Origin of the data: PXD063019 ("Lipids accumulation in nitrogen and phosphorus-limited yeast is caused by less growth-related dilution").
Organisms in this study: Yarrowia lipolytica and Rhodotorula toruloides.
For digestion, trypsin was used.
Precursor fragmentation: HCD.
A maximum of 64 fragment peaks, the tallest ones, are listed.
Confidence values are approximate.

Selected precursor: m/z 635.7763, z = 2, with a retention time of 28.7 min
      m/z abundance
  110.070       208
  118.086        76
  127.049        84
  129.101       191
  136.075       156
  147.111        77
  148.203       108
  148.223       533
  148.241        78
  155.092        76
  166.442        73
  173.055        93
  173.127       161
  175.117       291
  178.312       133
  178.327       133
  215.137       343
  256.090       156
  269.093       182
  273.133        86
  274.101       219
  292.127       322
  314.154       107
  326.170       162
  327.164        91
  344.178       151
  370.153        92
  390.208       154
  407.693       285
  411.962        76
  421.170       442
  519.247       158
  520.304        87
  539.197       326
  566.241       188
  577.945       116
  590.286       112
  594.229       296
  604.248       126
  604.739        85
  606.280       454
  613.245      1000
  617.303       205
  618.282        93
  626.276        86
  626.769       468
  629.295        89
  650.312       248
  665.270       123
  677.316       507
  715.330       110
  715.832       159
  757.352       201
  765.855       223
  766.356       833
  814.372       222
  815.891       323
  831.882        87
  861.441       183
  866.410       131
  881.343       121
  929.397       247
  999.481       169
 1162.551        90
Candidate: C[Nethylmaleimide]IDHASESQR
How sure: high
Calculated mass: 1269.5408 Da | Matched intensity: 28% | Bonds covered: 7 of 9 | Residues the ladder does not order: C1-I2, S8-Q9
Ion assignments: imm. H = 110.070, y1 = 175.117, a2 = 314.154, y3 = 390.208, y7(2+) = 407.693, y4 = 519.247, b4 = 594.229, y5 = 606.280, prec-18(2+) = 626.769, b5 = 665.270, y6 = 677.316, y7 = 814.372, b7 = 881.343, y8 = 929.397